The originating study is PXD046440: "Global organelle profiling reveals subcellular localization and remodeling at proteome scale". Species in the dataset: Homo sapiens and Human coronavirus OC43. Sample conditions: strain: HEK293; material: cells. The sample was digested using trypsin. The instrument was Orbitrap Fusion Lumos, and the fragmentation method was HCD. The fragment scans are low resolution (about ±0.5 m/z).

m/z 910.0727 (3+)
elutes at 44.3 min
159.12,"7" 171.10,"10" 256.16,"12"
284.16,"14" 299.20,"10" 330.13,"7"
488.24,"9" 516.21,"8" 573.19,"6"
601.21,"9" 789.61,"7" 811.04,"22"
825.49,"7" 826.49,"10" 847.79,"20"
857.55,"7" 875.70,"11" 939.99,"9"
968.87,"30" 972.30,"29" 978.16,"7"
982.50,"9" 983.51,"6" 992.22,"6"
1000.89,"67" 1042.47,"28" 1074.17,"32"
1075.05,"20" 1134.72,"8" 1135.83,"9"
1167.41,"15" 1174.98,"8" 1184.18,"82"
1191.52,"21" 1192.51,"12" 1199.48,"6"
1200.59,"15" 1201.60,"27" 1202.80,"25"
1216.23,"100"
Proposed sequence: GIQPWFGPGEETNM(ox)GSWC(cam)YSRPR - 0.90
Modified residues: oxidation on M14 and carbamidomethylation on C18
Chemical formula: C120H170N34O36S2
Monoisotopic mass: 2727.1958 Da
Bond coverage: 6 of 22
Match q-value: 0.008
Stretches of unproven order: G1-I2, P8-R23
Explained peaks:
159.12 immonium W
171.10 b2
299.20 b3
811.04 y20 3+
972.30 y16 2+
1000.89 y17 2+
1074.17 y18 2+
1167.41 y19 2+